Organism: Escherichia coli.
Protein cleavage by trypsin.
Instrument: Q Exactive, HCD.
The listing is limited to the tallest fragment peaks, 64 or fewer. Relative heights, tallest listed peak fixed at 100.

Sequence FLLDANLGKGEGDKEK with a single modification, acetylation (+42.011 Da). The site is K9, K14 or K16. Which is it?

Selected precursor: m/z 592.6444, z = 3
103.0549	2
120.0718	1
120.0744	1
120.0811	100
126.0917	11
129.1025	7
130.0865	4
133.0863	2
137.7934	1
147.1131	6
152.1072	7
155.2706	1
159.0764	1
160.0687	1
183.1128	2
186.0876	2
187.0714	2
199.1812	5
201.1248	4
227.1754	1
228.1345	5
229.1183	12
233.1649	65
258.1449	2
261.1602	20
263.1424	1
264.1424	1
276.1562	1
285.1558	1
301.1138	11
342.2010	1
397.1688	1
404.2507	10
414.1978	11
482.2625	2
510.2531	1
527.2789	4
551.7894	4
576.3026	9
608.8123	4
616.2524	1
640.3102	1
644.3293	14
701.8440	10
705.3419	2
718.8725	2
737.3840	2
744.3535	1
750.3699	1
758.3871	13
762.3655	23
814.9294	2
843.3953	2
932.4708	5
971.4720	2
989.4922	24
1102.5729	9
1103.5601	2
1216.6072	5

The modification sits at K9, so the peptide is FLLDANLGK[+42.0106]GEGDKEK. y3+ at 404.2507, y5+ at 576.3026 and y7+ at 762.3655 can be explained by K9 but not by K14. Placement on K9 fits y3+ at 404.2507, y5+ at 576.3026 and y7+ at 762.3655; placement on K16 does not.

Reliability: 90%
Marked peaks:
147.1131,y1+ +K
276.1562,y2+ +E
404.2507,y3+ +K
576.3026,y5+ +GD
705.3419,y6+ +E
762.3655,y7+ +G
932.4708,y8+ +K[+42.0106]
989.4922,y9+ +G
1102.5729,y10+ +L
551.7894,y10++
1216.6072,y11+ +N
608.8123,y11++
644.3293,y12++ +A
701.8440,y13++ +D
758.3871,y14++ +L
814.9294,y15++ +L
261.1602,b2+ +FL
129.1025,y1-H2O+
130.0865,y1-NH3+
258.1449,y2-H2O+
744.3535,y7-H2O+
971.4720,y9-H2O+
233.1649,a2+
159.0764,internal-DA-CO
186.0876,internal-AN
187.0714,internal-DA
199.1812,internal-LL-CO
201.1248,internal-LD-CO
227.1754,internal-LL
228.1345,internal-NL
229.1183,internal-LD
285.1558,internal-NLG
301.1138,internal-DAN
342.2010,internal-LLD
414.1978,internal-LDAN
120.0811,immonium F
126.0917,immonium K(ac)-NH3